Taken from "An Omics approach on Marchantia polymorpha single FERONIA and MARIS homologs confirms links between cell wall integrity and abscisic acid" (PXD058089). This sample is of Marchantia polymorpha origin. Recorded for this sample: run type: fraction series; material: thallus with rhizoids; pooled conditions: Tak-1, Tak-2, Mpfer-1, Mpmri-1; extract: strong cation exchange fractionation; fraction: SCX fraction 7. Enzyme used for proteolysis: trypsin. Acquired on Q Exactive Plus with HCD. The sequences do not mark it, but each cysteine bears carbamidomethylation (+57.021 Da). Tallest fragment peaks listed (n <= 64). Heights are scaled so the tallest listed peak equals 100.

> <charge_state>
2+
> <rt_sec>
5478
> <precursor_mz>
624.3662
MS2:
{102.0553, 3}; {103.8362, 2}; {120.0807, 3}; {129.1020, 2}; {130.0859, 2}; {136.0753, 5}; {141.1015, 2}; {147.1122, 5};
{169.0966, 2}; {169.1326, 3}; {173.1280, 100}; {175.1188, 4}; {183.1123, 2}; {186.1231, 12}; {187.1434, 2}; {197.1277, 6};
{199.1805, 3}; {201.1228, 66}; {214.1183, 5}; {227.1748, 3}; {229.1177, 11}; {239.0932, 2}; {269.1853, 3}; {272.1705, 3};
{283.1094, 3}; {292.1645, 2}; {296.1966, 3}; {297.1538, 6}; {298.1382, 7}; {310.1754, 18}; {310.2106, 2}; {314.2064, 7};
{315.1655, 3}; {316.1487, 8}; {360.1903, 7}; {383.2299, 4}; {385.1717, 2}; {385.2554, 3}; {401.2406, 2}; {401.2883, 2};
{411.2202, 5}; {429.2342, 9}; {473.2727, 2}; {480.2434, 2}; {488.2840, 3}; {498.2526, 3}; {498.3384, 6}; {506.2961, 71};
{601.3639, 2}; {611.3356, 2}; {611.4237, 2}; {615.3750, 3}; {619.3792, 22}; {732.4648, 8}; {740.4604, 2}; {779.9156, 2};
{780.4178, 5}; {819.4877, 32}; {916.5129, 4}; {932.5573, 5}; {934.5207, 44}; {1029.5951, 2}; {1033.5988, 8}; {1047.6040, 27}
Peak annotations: 147.1122: y1 +K, 310.1754: y2 +Y, 506.2961: y4 +PV, 619.3792: y5 +L, 732.4648: y6 +I, 819.4877: y7 +S, 934.5207: y8 +D, 1047.6040: y9 +L, 201.1228: b2 +SL, 314.2064: b3 +L, 429.2342: b4 +D, 129.1020: y1-18, 130.0859: y1-17, 292.1645: y2-18, 488.2840: y4-18, 916.5129: y8-18, 1029.5951: y9-18, 183.1123: b2-18, 296.1966: b3-18, 411.2202: b4-18, 498.2526: b5-18, 611.3356: b6-18, 173.1280: a2, 401.2406: a4, 169.1326: int. PV-28, 197.1277: int. PV, 199.1805: int. LL-28, 227.1748: int. LL, 229.1177: int. LD, 298.1382: int. LDS-18, 310.2106: int. LPV, 316.1487: int. LDS, 360.1903: int. PVY, 473.2727: int. LPVY, 136.0753: imm. Y
Possible sequences:
- SLLDSILPVYK	99%
Mods: none | Molecular formula: C59H98N12O17 | Precursor error: +0.4 ppm | Share of listed intensity explained: 83% | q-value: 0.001 | Neutral mass: 1246.718 Da | Specificity: one end was not made by the enzyme